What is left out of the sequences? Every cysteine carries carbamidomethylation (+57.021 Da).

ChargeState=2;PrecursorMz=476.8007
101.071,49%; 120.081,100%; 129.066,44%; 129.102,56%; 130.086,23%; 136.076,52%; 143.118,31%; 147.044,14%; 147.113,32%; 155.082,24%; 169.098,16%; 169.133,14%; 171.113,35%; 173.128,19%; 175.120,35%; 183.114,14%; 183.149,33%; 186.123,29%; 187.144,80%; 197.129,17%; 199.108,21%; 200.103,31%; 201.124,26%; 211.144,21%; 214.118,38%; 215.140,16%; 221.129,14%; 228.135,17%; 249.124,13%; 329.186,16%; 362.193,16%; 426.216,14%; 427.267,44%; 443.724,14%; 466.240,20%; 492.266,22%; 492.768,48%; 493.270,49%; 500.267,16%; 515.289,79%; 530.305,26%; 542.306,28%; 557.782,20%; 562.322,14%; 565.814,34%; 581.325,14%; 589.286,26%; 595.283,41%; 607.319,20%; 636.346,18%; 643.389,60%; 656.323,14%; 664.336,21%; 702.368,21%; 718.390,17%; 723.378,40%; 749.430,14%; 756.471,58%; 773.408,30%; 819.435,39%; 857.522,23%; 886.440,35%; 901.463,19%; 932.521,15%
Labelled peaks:
| m/z | ion |
|---|---|
| 175.120 | y1+ +R |
| 530.305 | y4+ +INQ |
| 643.389 | y5+ +I |
| 756.471 | y6+ +L |
| 427.267 | y7++ +P |
| 197.129 | b2+ +VP |
| 169.133 | a2+ |
| 101.071 | imm Q |
Match: VPLIINQR
P(correct): 90%
Alternatives: none in contention
Mods: none | Molecular formula: C43H77N13O11 | Calculated mass: 951.5866 Da | Share of listed intensity explained: 16% | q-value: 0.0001 | Neutral mass: 951.587 Da | Order not shown by the fragments: I5-Q7
Probably co-isolated: AGAVTPLTHSSFLK, charge 3, m/z 476.93; its peaks: b2+ 129.066, y1+ 147.113, b3+ 200.103, y6+ 718.390, y7+ 819.435, y8+ 932.521

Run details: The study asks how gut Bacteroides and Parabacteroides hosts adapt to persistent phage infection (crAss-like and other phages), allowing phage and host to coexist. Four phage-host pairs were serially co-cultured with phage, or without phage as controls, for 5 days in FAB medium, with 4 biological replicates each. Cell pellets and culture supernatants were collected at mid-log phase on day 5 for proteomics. The protein sample was treated with trypsin for digestion. Fragment spectra were generated by HCD and measured on Orbitrap Exploris 480.